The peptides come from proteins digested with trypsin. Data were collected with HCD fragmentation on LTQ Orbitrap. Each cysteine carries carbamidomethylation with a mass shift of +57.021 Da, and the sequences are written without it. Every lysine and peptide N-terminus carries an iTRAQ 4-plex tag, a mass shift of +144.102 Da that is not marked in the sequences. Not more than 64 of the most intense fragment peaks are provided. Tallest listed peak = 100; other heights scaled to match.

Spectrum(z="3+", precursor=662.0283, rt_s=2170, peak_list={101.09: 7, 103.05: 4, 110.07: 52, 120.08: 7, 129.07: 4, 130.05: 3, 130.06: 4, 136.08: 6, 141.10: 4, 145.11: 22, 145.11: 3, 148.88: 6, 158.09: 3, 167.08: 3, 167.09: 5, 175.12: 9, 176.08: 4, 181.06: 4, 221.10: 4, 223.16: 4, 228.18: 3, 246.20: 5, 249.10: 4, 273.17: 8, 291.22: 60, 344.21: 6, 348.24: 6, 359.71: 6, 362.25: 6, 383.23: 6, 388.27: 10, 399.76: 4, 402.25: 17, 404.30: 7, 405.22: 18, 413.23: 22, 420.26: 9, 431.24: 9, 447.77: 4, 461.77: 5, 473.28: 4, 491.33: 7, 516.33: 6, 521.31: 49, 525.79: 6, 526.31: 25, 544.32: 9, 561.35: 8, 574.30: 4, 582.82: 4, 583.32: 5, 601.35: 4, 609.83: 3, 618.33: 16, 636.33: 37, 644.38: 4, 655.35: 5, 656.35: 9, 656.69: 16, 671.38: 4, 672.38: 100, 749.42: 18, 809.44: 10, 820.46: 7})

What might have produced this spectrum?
{"QASIQHIQNAIDTEK": "99%"}

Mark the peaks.
m/z 291.22: y1+
m/z 420.26: y2+
m/z 521.31: y3+
m/z 636.33: y4+
m/z 749.42: y5+
m/z 820.46: y6+
m/z 273.17: b1+
m/z 344.21: b2+
m/z 431.24: b3+
m/z 544.32: b4+
m/z 672.38: b5+
m/z 809.44: b6+
m/z 405.22: b6++
m/z 461.77: b7++
m/z 525.79: b8++
m/z 582.82: b9++
m/z 618.33: b10++
m/z 402.25: y2-H2O+
m/z 413.23: b3-H2O+
m/z 526.31: b4-H2O+
m/z 655.35: b5-NH3+
m/z 574.30: b9-NH3++
m/z 609.83: b10-NH3++
m/z 516.33: a4+
m/z 644.38: a5+
m/z 656.35: precursor-NH3+++
m/z 110.07: imm(H)
m/z 145.11: cleaved tag
m/z 583.32: b9++ isotope
m/z 656.69: precursor-NH3+++ isotope

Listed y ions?
y1, y2, y3, y4, y5 and y6.